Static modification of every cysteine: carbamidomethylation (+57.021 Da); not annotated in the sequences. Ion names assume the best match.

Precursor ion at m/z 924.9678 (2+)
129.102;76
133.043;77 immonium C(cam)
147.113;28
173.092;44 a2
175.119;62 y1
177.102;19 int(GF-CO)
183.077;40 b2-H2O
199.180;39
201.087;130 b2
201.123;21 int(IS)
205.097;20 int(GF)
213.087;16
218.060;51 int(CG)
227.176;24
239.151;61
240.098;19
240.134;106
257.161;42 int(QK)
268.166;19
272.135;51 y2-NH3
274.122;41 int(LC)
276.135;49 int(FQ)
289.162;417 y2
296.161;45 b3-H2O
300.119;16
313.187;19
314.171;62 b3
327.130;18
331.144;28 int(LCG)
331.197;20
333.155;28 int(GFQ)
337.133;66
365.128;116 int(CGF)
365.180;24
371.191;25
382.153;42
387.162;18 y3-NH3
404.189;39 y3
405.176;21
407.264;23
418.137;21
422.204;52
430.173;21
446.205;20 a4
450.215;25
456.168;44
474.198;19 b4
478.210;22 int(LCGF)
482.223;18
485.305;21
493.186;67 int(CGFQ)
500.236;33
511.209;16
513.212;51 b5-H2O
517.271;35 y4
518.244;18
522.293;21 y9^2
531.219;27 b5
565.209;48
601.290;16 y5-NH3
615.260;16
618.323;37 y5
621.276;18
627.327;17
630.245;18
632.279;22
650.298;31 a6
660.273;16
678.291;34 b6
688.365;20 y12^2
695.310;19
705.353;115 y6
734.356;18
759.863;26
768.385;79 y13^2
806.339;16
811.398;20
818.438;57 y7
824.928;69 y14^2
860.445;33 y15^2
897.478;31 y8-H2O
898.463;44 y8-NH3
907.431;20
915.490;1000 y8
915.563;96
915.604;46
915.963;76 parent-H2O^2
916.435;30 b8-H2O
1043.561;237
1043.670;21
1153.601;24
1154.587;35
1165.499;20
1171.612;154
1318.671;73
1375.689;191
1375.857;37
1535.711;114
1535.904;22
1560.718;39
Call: EALCGFQKPISTLDNR [99%]
Modified residues: only the fixed ones
Molecular formula: C79H129N23O26S
Precursor mass error: +0.6 ppm
Backbone bonds with an ion: 15 of 15
Observed mass: 1847.921 Da
Residues the ladder does not order: none

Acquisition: This sample is of Homo sapiens origin. Proteins from tissues or cells fractionated by SDS-PAGE (gel bands) or tryptic peptides fractionated by basic pH reversed-phase chromatography; fractions analysed by LC-MS/MS on LTQ Orbitrap Velos or Elite with high-resolution MS and MS/MS. Recorded for this sample: clinical group: histologically normal; time: fetal; material: liver; extract: basic reversed-phase peptide fractionation; method: basic reversed-phase fractionation, LTQ Orbitrap Elite; fraction: 14. Fragmentation method: HCD.